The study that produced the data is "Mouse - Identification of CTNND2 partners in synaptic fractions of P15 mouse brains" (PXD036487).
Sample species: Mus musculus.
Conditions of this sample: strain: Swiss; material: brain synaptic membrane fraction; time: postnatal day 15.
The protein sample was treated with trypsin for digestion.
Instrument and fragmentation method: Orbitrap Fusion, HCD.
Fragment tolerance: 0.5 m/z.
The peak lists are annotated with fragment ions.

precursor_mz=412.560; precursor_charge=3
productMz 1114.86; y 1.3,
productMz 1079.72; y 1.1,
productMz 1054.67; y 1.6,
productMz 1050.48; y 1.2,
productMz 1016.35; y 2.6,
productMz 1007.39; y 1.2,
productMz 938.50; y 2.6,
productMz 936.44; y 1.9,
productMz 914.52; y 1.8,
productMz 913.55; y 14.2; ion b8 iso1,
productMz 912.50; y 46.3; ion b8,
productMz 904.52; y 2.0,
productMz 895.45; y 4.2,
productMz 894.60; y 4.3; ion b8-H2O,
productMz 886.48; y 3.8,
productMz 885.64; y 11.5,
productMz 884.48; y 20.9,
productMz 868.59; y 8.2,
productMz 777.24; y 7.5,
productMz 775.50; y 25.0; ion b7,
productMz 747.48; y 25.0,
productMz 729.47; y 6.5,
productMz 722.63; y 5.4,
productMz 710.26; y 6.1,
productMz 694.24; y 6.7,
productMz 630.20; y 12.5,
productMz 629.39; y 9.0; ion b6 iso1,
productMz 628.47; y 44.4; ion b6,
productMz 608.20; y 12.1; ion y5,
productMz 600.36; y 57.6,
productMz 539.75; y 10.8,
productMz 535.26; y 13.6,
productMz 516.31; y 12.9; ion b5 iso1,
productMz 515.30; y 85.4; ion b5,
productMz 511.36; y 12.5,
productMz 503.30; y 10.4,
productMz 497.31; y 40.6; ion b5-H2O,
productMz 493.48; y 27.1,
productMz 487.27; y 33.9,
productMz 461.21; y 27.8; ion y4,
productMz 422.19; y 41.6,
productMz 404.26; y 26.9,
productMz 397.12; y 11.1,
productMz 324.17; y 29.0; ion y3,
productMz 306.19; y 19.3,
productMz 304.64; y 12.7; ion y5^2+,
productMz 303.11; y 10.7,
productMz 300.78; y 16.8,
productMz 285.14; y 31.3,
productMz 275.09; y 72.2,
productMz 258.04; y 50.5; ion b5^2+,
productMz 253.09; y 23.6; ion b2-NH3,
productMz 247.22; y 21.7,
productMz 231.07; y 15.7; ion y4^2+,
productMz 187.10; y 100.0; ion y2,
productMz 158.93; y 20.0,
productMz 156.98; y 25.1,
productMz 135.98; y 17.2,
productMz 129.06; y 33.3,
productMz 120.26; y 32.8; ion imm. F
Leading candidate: LRTGSLFHHPA - firm, 99%
Mods: none
Matched intensity: 47%
Bond coverage: 5 of 10
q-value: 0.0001
Protein: Proline dehydrogenase 1, mitochondrial (Prodh, Q9WU79)
Location: 589-599
Observed mass: 1234.658 Da